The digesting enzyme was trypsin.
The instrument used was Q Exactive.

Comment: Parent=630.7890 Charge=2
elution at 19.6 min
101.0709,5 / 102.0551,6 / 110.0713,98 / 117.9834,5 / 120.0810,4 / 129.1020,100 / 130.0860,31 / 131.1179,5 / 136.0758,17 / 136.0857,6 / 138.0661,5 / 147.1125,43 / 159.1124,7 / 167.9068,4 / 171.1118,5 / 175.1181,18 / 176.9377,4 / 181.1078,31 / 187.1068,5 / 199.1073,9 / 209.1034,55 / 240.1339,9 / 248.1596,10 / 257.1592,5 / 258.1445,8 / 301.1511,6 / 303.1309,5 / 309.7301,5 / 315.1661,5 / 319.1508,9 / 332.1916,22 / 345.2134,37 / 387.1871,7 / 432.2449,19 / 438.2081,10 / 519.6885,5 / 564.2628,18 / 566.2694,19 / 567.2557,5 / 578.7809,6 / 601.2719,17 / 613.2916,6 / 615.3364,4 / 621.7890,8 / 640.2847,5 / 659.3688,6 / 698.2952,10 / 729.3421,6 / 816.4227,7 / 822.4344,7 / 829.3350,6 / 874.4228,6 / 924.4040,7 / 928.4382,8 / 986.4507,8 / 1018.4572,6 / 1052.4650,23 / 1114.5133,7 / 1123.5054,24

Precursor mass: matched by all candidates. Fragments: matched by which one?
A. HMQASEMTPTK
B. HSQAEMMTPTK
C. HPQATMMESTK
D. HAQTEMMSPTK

Choice D, HAQTEMMSPTK. Series b and y, matched ions: 4 for A, 4 for B, 3 for C and 12 for D.

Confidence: 99%
Annotation: 147.1125 -> y1, 248.1596 -> y2, 345.2134 -> y3, 432.2449 -> y4, 924.4040 -> y8, 1052.4650 -> y9, 1123.5054 -> y10, 209.1034 -> b2, 438.2081 -> b4, 567.2557 -> b5, 698.2952 -> b6, 829.3350 -> b7, 129.1020 -> y1-H2O, 130.0860 -> y1-NH3, 319.1508 -> b3-H2O, 181.1078 -> a2, 621.7890 -> p-H2O^2, 171.1118 -> internal PT-CO, 199.1073 -> internal PT, 301.1511 -> internal AQT, 101.0709 -> immonium Q, 102.0551 -> immonium E, 110.0713 -> immonium H